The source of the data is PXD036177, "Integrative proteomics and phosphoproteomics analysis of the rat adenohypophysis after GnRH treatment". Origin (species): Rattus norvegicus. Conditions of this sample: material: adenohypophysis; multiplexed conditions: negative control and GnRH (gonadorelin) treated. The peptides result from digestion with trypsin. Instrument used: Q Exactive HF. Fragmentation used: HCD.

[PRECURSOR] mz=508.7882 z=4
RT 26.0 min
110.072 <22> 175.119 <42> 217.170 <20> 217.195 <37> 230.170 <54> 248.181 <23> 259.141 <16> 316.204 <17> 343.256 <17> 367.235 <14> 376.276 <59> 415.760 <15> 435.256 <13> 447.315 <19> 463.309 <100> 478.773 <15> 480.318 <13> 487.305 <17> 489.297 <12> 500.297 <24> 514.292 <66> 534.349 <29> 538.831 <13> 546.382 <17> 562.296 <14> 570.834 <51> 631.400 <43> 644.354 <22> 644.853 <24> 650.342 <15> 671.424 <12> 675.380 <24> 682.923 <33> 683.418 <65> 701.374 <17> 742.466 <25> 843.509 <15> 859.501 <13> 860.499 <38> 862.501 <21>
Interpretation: (tmt)-RPISADSAIM(ox)NPASK(tmt)
How sure: very high
Elemental formula: C81[13C]8H152N22[15N]2O27S
Precursor mass error: +2.4 ppm
Explained intensity: 46%
Neutral mass: 2031.124 Da
Stretches of unproven order: R1-D6
Peak assignments:
376.276: y1
463.309: y2
534.349: y3
631.400: y4
316.204: y4 2+
435.256: b6 2+
478.773: b7 2+
514.292: b8 2+
570.834: b9 2+
644.354: b10 2+
701.374: b11 2+
230.170: cleaved tag
644.853: b10 2+ M+1